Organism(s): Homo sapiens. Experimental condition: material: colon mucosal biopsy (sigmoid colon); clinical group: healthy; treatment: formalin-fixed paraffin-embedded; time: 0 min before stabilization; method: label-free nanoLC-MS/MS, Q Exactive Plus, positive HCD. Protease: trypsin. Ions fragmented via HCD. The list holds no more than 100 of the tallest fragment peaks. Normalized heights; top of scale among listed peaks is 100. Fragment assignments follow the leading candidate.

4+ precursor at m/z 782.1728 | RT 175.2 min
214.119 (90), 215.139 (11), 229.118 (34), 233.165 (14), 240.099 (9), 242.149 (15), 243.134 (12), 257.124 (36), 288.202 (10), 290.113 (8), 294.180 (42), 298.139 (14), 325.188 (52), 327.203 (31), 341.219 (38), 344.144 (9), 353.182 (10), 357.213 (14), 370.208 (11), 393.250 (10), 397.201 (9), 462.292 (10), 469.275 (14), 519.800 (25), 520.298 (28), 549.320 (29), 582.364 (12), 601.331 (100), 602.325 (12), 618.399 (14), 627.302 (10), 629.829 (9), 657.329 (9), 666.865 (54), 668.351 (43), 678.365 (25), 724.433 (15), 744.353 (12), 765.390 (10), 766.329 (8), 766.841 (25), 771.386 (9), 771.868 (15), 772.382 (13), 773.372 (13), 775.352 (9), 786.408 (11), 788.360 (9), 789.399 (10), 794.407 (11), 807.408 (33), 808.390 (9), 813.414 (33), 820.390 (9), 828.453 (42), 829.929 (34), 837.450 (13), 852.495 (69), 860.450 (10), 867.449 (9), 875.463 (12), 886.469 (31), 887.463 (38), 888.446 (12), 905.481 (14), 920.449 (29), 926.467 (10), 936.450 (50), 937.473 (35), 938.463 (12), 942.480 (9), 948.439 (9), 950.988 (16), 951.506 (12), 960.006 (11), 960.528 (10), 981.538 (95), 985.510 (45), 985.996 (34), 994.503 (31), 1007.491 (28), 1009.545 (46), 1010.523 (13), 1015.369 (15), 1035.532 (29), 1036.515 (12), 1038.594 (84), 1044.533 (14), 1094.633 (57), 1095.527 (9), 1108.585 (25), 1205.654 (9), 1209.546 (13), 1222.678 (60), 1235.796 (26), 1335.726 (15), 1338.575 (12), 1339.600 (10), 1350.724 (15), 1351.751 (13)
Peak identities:
294.180 → y2
393.250 → y3
724.433 → y6
852.495 → y8
981.538 → y9
1094.633 → y10
1222.678 → y11
1350.724 → y12
888.446 → b15(2+)
1205.654 → y11-NH3
666.865 → y12-H2O(2+)
773.372 → b13-H2O(2+)
1007.491 → b17-H2O(2+)
341.219 → internal VIQ
370.208 → internal IQQ
469.275 → internal VIQQ
Suggested sequence: [+42.0106]-ETEDITFSTLVERVIQQLEGAFALVFK - 90%
Calculated monoisotopic mass: 3124.6332 Da; Explained intensity: 23%; Protein: Glutamine--fructose-6-phosphate aminotransferase [isomerizing] 2 (GFPT2, O94808); Species: Homo sapiens; Measured neutral mass: 3124.662 Da